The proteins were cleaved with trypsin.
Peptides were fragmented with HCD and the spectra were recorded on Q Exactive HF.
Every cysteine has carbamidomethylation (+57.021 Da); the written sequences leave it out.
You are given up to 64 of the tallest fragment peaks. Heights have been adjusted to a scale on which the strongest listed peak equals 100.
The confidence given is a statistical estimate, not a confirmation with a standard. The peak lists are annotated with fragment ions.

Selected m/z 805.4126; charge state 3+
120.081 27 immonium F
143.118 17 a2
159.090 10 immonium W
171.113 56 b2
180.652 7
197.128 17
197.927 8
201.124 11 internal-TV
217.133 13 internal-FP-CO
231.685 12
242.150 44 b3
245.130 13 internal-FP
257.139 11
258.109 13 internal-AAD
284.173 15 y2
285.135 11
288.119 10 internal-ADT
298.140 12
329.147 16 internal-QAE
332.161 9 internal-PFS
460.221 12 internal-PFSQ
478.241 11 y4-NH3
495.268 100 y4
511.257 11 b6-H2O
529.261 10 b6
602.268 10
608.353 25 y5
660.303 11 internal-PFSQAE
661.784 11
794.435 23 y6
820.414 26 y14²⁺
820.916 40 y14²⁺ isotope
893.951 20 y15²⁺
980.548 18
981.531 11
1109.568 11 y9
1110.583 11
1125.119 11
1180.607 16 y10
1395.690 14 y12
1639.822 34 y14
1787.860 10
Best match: VAAADTVFPFSQAESVWLPNHK (prob. 99%)
Calculated mass: 2413.2066 Da; Bonds covered: 12 of 21; Order taken from the database: V1-A2, A4-T6, P9-F10, S11-Q12, E14-V16, P19-N20, H21-K22